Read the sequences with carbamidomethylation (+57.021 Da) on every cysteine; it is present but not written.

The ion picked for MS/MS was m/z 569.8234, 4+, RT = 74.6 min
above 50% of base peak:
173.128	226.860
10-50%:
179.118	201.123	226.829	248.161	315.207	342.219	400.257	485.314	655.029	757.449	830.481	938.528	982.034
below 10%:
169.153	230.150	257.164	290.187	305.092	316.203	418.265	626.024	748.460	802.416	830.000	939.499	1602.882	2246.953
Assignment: LSISGCYDLKRILPELGITK
Certainty: fairly high, 90%
Alternative assignments: none
PTMs: only the fixed ones; Calculated monoisotopic mass: 2275.2610 Da; Explained intensity: 55%; Species: Equus caballus; Measured neutral mass: 2275.264 Da; Residues the ladder does not order: L1-S2, G5-C6, D8-L13, P14-L16, G17-I18, T19-K20
Identified fragments: y2 (248.161); y4 (418.265); y7 (757.449); y13²⁺ (748.460); y14²⁺ (830.000); y16²⁺ (938.528); y16³⁺ (626.024); y17²⁺ (982.034); y17³⁺ (655.029); b2 (201.123); y2-H2O (230.150); y4-H2O (400.257); a2 (173.128); internal-SGC (305.092)

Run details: organism=Equus caballus. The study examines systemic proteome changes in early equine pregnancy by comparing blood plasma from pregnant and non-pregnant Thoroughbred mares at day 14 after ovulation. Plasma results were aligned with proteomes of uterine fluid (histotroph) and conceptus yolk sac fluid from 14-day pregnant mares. The sample: health: non-pregnant; time: day 14 post-ovulation. The digestion used trypsin. Fragmented by HCD.